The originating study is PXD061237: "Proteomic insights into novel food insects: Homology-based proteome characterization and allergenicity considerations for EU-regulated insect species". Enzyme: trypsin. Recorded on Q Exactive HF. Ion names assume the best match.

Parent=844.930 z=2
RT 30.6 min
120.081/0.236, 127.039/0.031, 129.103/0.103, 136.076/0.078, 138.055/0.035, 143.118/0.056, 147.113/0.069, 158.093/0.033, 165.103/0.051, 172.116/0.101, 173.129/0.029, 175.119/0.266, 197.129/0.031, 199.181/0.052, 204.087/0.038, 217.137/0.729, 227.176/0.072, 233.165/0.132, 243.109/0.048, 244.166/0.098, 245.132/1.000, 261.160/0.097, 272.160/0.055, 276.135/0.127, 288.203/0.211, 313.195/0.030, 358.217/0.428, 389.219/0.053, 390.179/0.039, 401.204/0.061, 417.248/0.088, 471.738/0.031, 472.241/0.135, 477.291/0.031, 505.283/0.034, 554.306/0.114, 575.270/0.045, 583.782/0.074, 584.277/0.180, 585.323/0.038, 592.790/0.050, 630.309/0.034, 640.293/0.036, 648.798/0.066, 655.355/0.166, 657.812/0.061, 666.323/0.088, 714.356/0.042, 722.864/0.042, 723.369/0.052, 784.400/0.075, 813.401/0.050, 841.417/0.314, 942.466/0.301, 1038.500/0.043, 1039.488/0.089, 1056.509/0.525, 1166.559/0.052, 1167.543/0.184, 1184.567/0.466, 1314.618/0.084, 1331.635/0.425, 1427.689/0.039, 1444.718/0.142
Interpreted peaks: 175.119 [y1 +R], 288.203 [y2 +I], 417.248 [y3 +E], 554.306 [y4 +H], 655.355 [y5 +T], 784.400 [y6 +E], 841.417 [y7 +G], 942.466 [y8 +T], 471.738 [y8²⁺], 1056.509 [y9 +N], 1184.567 [y10 +Q], 592.790 [y10²⁺], 1331.635 [y11 +F], 666.323 [y11²⁺], 1444.718 [y12 +L], 722.864 [y12²⁺], 245.132 [b2 +ML], 358.217 [b3 +L], 505.283 [b4 +F], 158.093 [y1-NH3], 1038.500 [y9-H2O], 1039.488 [y9-NH3], 1166.559 [y10-H2O], 1167.543 [y10-NH3], 583.782 [y10-H2O²⁺], 584.277 [y10-NH3²⁺], 1314.618 [y11-NH3], 657.812 [y11-NH3²⁺], 1427.689 [y12-NH3], 714.356 [y12-NH3²⁺], 217.137 [a2], 477.291 [a4], 199.181 [int LL-CO], 227.176 [int LL], 233.165 [int LF-CO], 243.109 [int QN], 261.160 [int LF], 276.135 [int FQ], 389.219 [int LFQ], 390.179 [int FQN], 120.081 [imm(F)], 723.369 [y12²⁺ 13C]
Top candidate: MLLFQNTGETHEIR
Confidence: near certain, 99%
Competing matches: nothing close
Mods: none
Chemical formula: C73H117N21O23S
Cleavages seen: 12 of 13
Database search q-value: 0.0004
From protein: Vitellogenin A (VgA, A0A1L5LBJ0)
Location: 183-196
Neutral mass: 1687.845 Da
Residues the ladder does not order: M1-L2